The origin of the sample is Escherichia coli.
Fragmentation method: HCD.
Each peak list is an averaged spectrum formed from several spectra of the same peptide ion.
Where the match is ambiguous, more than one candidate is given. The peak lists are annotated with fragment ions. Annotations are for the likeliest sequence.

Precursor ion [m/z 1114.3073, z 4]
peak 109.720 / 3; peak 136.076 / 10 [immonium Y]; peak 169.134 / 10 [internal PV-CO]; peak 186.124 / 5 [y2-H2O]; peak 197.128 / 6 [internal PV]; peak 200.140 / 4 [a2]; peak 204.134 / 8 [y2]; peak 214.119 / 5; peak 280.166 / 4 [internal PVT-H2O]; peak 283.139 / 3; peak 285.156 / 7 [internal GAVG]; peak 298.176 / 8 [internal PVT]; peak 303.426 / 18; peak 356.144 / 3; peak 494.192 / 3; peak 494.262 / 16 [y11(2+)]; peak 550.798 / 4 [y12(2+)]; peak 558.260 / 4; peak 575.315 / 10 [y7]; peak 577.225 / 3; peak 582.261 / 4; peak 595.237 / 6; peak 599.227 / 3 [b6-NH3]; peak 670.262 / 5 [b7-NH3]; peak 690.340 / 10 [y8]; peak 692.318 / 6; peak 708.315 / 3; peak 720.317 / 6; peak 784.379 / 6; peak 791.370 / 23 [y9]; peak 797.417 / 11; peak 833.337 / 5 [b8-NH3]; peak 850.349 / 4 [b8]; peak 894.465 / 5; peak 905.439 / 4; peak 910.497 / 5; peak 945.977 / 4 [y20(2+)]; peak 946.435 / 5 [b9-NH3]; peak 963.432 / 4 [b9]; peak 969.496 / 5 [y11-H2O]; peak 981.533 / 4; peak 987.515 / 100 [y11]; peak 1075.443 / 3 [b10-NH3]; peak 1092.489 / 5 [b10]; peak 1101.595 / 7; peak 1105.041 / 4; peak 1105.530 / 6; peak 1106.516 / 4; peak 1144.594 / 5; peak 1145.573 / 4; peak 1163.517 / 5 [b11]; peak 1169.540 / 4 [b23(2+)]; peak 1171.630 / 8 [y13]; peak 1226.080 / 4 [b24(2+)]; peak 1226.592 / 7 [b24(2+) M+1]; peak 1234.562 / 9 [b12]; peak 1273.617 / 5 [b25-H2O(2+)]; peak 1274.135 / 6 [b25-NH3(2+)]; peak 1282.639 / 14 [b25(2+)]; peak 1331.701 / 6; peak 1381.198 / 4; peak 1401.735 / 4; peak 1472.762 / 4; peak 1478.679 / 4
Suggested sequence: QVSGDEAYLEAAPLAELHAPAGM(ox)ILPVTSGDYAIPVTN(deam)GSGAVGK, probability 0.90
Modified residues: oxidation on M23 and deamidation on N38; Chemical formula: C196H309N49O67S; Explained intensity: 68%; Backbone bonds with an ion: 15 of 44; Protein: Outer membrane protein assembly factor BamC (bamC, P0A903); Protein positions: 34-78; Order not fixed by the main ion series: Q1-Y8, P13-M23, P26-Y32, P35-V36, G39-V43, G44-K45